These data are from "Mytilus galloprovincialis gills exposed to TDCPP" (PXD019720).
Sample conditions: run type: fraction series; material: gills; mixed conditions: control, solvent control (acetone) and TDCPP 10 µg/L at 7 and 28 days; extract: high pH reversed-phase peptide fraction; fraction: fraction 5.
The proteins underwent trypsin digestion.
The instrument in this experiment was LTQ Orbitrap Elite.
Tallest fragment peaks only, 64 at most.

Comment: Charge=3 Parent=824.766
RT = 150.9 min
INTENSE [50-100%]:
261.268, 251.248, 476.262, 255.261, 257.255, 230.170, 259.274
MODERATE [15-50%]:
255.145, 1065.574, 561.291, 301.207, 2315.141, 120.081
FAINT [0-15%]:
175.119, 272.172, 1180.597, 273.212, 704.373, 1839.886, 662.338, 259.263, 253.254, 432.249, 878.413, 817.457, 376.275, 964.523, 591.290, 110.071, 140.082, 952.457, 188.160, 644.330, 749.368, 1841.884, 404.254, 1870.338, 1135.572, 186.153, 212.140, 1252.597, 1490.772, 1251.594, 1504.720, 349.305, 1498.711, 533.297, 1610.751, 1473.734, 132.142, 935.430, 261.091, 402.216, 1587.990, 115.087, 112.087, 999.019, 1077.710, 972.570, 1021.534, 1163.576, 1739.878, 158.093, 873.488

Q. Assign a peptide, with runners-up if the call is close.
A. (tmt)-AMETSEGK(tmt)DTFLIDGFPR
Assignment confidence: 99%
Lower-ranked matches: none

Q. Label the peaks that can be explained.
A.
* 476.262 = y4
* 230.170 = whole tag
* 255.145 = y2-NH3
* 1065.574 = y9
* 561.291 = b3
* 301.207 = b1
* 120.081 = imm(F)
* 175.119 = y1
* 272.172 = y2
* 1180.597 = y10
* 273.212 = a1
* 704.373 = y6
* 662.338 = b4
* 432.249 = b2
* 878.413 = b6
* 817.457 = y7
* 964.523 = y8
* 591.290 = y5
* 644.330 = b4-H2O
* 749.368 = b5
* 404.254 = a2
* 935.430 = b7
* 402.216 = y3-NH3
* 112.087 = imm(R-NH3)
* 999.019 = b14^2
* 1163.576 = y10-NH3
* 158.093 = y1-NH3

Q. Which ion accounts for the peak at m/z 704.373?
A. Ion: y6. m/z: 704.373. Corresponds to the last 6 residues (IDGFPR), charge 1+.